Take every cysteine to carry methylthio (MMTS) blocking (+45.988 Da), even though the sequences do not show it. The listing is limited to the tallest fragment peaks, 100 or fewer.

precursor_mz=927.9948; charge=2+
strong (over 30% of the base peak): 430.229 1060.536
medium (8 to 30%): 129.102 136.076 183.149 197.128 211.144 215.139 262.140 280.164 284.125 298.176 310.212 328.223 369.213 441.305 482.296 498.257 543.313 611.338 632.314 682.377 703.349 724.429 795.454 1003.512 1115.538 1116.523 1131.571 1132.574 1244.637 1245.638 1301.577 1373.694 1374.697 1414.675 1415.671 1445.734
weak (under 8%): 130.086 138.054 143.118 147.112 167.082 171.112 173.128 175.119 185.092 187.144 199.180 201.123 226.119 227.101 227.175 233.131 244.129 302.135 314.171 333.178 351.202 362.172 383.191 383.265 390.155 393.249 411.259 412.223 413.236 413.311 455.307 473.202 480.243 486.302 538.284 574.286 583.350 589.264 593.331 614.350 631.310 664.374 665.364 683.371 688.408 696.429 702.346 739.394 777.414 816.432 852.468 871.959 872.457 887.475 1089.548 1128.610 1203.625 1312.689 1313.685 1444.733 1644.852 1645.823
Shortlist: {"LPSLAELAGPEYALPADK": "99%"}
Modifications: none
Formula: C85H135N19O27
Calculated monoisotopic mass: 1853.9775 Da
Precursor error: -1.3 ppm
Bond coverage: 15 of 17
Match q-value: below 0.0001
From protein: Pyrimidodiazepine synthase-like (LOC103519641, A0A3Q0JJD0)
Precursor neutral mass: 1853.975 Da
Stretches of unproven order: L1-P2, P10-E11
Fragment matches:
147.112 → y1
262.140 → y2
333.178 → y3
430.229 → y4
543.313 → y5
614.350 → y6
777.414 → y7
1003.512 → y9
1060.536 → y10
1131.571 → y11
1244.637 → y12
1373.694 → y13
1444.733 → y14
1644.852 → y16
211.144 → b2
298.176 → b3
411.259 → b4
482.296 → b5
611.338 → b6
724.429 → b7
795.454 → b8
852.468 → b9
1312.689 → b13
129.102 → y1-H2O
130.086 → y1-NH3
244.129 → y2-H2O
412.223 → y4-H2O
280.164 → b3-H2O
393.249 → b4-H2O
593.331 → b6-H2O
183.149 → a2
383.265 → a4
696.429 → a7
167.082 → int PS-H2O
173.128 → int SL-CO
185.092 → int PS
201.123 → int SL
226.119 → int AGP
227.101 → int PE
284.125 → int GPE
314.171 → int LAE
369.213 → int PSLA
498.257 → int PSLAE
574.286 → int PEYAL
136.076 → immonium Y
1132.574 → y11+i
1245.638 → y12+i
1313.685 → b13+i
1374.697 → y13+i
1445.734 → y14+i

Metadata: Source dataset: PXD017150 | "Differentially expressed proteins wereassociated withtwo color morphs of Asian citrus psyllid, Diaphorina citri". The sample was prepared from Diaphorina citri. The proteins were cleaved with trypsin. Instrument = Q Exactive.